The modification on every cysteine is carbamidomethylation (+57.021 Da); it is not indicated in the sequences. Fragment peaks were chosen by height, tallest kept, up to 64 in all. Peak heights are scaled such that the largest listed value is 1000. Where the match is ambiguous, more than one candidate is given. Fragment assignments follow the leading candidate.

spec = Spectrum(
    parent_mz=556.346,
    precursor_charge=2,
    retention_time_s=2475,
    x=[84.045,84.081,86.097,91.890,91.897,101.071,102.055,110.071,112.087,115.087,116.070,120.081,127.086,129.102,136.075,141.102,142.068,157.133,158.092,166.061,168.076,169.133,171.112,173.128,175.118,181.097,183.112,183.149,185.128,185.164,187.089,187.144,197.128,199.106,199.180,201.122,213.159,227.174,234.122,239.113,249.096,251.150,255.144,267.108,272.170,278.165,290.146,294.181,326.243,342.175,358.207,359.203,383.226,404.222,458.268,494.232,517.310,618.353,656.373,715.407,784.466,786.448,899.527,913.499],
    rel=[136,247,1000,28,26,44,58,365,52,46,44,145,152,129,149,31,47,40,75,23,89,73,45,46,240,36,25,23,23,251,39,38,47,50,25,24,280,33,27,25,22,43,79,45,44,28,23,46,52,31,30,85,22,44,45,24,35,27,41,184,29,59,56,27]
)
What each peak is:
86.097: imm(L/I)
213.159: b2
185.164: a2
175.118: y1
715.407: y7
158.092: y1-NH3
786.448: y8
899.527: y9
326.243: b3
112.087: imm(R-NH3)
199.106: int PT
171.112: int PT-CO
404.222: y4
157.133: int LA-CO
181.097: int PT-H2O
517.310: y5
227.174: int LL
358.207: y7²⁺
618.353: y6
199.180: int LL-CO
185.128: int LA
383.226: int LAPT
Likeliest peptide: VLLAPTLAASR
Conf.: 99%
Alternative assignments: none close
PTMs: none; Formula: C50H90N14O14; Theoretical neutral mass: 1110.6761 Da; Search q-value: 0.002; Protein match: Complement C4-A (C4A, A0ABM5BYE7); Location: 1016-1026; Organism: Vicugna pacos; Cleavage: one end was not made by the enzyme; Residues whose order the peaks leave open: V1-L2, A8-S10

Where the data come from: The sample under study is from Vicugna pacos. Proteolysis: trypsin. Measured on Q Exactive (HCD).